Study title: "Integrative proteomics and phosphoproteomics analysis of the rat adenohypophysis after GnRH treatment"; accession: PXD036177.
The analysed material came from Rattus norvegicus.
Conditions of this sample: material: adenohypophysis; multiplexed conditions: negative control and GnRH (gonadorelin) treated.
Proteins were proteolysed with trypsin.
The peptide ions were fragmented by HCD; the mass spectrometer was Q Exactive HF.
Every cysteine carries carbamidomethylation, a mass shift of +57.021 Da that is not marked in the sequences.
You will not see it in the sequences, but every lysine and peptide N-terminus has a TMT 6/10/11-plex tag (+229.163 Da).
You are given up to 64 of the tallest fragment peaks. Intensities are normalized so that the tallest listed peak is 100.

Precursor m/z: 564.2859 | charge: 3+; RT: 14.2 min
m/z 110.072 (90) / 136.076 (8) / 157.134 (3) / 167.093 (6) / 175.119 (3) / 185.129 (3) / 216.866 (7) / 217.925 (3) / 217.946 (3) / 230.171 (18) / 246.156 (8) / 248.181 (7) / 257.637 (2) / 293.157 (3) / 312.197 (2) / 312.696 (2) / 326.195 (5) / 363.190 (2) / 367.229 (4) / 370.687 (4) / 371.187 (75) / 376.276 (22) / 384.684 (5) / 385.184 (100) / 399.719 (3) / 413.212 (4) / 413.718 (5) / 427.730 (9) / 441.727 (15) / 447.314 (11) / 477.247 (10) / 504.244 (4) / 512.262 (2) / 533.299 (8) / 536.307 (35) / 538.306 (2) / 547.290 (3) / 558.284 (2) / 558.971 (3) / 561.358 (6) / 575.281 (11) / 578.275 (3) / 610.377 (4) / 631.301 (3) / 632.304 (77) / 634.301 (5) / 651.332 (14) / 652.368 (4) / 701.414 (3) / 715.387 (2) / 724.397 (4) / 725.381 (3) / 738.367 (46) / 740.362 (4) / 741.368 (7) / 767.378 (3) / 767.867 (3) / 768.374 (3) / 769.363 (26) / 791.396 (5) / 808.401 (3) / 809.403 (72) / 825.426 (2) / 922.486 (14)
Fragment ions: 110.07 = imm. H; 157.13 = internal-IA-CO; 185.13 = internal-IA; 230.17 = intact tag; 376.28 = y(1); 385.18 = b(6)^2+; 441.73 = b(7)^2+; 477.25 = b(8)^2+; 504.24 = b(3); 536.31 = y(2); 547.29 = a(4); 558.28 = parent-H2O^3+; 575.28 = b(4); 578.28 = b(10)^2+; 632.30 = b(5); 634.30 = y(3)-NH3; 651.33 = y(3); 738.37 = y(4); 741.37 = a(6); 769.36 = b(6); 791.40 = y(5)-H2O; 809.40 = y(5); 922.49 = y(6)
Possible identities:
  CGGAGHIASDCK, probability 99%
Share of listed intensity explained: 71%
Bond coverage: 9 of 11
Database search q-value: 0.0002
Protein: Splicing factor 1 (Sf1, F1LM37)
Protein's organism: Rattus norvegicus
Stretches of unproven order: C1-G3